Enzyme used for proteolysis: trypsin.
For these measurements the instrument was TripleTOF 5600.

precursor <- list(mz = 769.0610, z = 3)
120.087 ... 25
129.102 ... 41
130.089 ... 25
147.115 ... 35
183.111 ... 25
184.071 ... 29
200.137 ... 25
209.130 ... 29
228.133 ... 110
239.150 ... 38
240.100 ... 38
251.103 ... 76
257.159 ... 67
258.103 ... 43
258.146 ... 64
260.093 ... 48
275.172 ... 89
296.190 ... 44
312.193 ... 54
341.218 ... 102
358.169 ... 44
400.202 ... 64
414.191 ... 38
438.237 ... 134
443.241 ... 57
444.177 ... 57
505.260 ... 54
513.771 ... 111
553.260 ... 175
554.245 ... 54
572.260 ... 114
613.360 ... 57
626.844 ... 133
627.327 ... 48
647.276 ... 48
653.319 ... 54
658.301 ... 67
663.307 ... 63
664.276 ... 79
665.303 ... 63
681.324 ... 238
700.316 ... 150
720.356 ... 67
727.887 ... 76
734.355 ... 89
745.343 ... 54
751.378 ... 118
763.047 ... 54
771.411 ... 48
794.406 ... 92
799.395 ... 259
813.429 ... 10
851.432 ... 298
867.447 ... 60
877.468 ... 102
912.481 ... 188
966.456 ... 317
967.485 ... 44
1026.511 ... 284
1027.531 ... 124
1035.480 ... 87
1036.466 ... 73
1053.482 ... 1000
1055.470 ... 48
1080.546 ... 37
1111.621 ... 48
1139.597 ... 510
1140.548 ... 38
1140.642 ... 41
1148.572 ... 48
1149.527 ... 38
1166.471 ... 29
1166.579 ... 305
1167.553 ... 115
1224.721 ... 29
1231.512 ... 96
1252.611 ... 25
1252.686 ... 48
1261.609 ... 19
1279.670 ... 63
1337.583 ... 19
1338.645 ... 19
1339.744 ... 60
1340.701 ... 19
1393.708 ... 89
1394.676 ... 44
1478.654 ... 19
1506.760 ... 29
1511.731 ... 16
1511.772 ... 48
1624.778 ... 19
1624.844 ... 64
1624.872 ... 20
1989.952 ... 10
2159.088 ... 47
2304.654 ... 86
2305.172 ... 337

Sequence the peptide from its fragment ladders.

Precursor: m/z 769.0610; charge: 3+; neutral mass: 2304.161 Da.

y ladder from the C-terminus, baseline water + proton = 19.018:
y1 147.115: +128.097 = K
y2 275.172: +128.057 = Q
y3 438.237: +163.065 = Y
y4 553.260: +115.023 = D
y5 681.324: +128.064 = Q
y6 794.406: +113.082 = L/I
y7 851.432: +57.026 = G
y8 966.456: +115.024 = D
y9 1053.482: +87.026 = S
y10 1166.579: +113.097 = L/I
y11 1279.670: +113.091 = L/I
y12 1393.708: +114.038 = N
Last y ion to MH+: 911.46 = an unread stretch

Beginning at a proton (1.007), read the b ions from the N-terminus:
b2 257.159: +256.152 = tentatively K + Q, order unknown
b(n) 572.260: +315.101 = an unread stretch
b(n) 700.316: +128.056 = Q
b(n) 799.395: +99.079 = V
b(n) 912.481: +113.086 = L/I
b(n) 1026.511: +114.030 = N
b(n) 1139.597: +113.086 = L/I
b(n) 1252.686: +113.089 = L/I
b(n) 1511.772: +259.086 = tentatively C(+57.02) + V, or M + Q, order unknown
b(n) 1624.844: +113.072 = L/I

These singly charged ions give only part of the sequence: <256.152><315.101>QVLNLLSDGLQDYQK. Each L may be isoleucine.

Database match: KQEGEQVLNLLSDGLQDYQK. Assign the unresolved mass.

256.152 = KQ (calculated 256.154)
315.101 = EGE (calculated 315.107)
The peptide's calculated mass is 2304.160 Da.

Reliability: 0.99
Ions assigned: 129.102 = y1-H2O, 147.115 = y1, 228.133 = internal QV, 239.150 = b2-H2O, 257.159 = b2, 258.146 = y2-NH3, 275.172 = y2, 341.218 = internal QVL, 400.202 = b7^2, 438.237 = y3, 444.177 = internal QEGE, 505.260 = b9-NH3^2, 513.771 = b9^2, 553.260 = y4, 572.260 = b5, 626.844 = b11^2, 663.307 = y5-H2O, 681.324 = y5, 700.316 = b6, 727.887 = b13^2, 763.047 = parent-H2O^3, 794.406 = y6, 799.395 = b7, 851.432 = y7, 867.447 = y15^2, 912.481 = b8, 966.456 = y8, 1026.511 = b9, 1035.480 = y9-H2O, 1036.466 = y9-NH3, 1053.482 = y9, 1080.546 = y19-NH3^2, 1139.597 = b10, 1148.572 = y10-H2O, 1149.527 = y10-NH3, 1166.579 = y10, 1252.686 = b11, 1279.670 = y11, 1339.744 = b12, 1393.708 = y12, 1506.760 = y13, 1511.772 = b14, 1624.844 = b15, 2159.088 = b19, 2305.172 = parent